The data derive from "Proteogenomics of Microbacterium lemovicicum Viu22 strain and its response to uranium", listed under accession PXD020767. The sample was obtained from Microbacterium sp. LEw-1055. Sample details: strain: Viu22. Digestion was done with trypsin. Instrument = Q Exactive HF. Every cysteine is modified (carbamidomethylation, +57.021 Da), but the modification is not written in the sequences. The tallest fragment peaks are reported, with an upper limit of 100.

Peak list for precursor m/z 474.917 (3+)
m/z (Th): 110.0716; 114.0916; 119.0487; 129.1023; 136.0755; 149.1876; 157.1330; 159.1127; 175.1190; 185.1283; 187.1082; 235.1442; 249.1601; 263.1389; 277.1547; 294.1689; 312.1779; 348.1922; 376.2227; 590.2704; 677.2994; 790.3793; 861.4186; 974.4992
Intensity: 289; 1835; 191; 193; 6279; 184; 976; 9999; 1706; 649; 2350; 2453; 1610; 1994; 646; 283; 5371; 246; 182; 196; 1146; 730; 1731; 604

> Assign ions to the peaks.
- y1, 175.1190
- y2, 312.1779
- y4, 590.2704
- y5, 677.2994
- y6, 790.3793
- y7, 861.4186
- y8, 974.4992
- b2, 187.1082
- y2-H2O, 294.1689
- a2, 159.1127
- int. LA-CO, 157.1330
- int. LA, 185.1283
- int. VY-CO, 235.1442
- int. YL-CO, 249.1601
- int. VY, 263.1389
- int. YL, 277.1547
- int. YLA, 348.1922
- int. VYL, 376.2227
- H immonium, 110.0716
- Y immonium, 136.0755

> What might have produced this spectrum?
SVVYLALSYDHR
Reliability: secure